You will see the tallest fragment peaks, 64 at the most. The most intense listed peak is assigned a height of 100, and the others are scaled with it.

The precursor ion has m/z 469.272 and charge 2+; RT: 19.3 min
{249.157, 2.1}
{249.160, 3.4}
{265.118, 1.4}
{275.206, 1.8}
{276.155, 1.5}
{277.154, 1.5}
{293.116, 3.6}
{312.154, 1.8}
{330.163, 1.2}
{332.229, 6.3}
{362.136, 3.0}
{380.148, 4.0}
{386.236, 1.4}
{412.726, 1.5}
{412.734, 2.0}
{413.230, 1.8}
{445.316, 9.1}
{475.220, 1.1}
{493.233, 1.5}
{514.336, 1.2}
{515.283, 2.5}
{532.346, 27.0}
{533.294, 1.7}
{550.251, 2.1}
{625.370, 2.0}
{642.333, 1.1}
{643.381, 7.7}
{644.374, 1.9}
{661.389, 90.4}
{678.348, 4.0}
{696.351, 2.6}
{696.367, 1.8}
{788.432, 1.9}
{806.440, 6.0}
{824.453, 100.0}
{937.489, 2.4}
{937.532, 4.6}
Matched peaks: [(275.206, "y2 +KK"), (332.229, "y3 +G"), (445.316, "y4 +L"), (532.346, "y5 +S"), (661.389, "y6 +E"), (824.453, "y7 +Y"), (412.726, "y7 2+"), (277.154, "b2 +IY"), (493.233, "b4 +ES"), (514.336, "y5-H2O"), (643.381, "y6-H2O"), (644.374, "y6-NH3"), (806.440, "y7-H2O"), (475.220, "b4-H2O"), (249.160, "a2"), (937.532, "precursor"), (265.118, "int. YE-CO"), (293.116, "int. YE"), (362.136, "int. YES-H2O"), (380.148, "int. YES")]
Peptide matches:
1) IYESLGKK 99%
Modifications: none
Elemental formula: C43H72N10O13
Monoisotopic mass: 936.5280 Da
Cleavages seen: 6 of 7
Measured neutral mass: 936.529 Da

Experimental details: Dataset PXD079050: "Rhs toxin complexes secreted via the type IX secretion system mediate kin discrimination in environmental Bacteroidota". Species: Chryseobacterium nematophagum. Sample conditions: material: culture supernatant (secreted proteins); time: overnight culture; extract: TCA precipitation. Cleavage enzyme: trypsin. The experiment used timsTOF HT as its mass spectrometer.